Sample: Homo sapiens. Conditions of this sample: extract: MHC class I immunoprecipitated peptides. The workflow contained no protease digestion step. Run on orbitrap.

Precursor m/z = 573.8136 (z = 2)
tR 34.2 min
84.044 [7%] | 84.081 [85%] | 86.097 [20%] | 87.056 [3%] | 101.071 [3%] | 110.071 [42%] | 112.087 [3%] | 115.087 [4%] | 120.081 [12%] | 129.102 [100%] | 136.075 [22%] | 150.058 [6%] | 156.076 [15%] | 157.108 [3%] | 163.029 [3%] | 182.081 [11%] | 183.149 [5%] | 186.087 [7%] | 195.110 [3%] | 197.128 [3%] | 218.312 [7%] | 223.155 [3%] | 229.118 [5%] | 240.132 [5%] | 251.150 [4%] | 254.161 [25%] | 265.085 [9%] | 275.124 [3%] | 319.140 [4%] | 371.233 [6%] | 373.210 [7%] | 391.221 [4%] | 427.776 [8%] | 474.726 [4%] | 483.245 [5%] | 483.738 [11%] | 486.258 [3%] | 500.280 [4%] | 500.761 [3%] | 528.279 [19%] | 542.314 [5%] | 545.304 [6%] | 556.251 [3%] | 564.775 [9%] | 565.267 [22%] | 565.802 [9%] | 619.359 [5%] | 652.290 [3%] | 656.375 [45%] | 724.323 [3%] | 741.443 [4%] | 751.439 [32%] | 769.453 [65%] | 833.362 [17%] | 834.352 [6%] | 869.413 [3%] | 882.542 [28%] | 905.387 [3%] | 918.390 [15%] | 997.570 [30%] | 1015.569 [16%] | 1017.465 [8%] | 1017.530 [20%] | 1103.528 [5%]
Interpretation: RPHHKILDM (confidence 99%)
Monoisotopic mass: 1145.6128 Da; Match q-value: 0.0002
Annotation: 84.081 immonium K-NH3 | 86.097 immonium L/I | 110.071 immonium H | 112.087 immonium R-NH3 | 150.058 y1 | 254.161 b2 | 265.085 y2 | 373.210 b3-H2O | 391.221 b3 | 500.280 a4 | 528.279 b4 | 656.375 b5 | 769.453 b6 | 882.542 b7 | 997.570 b8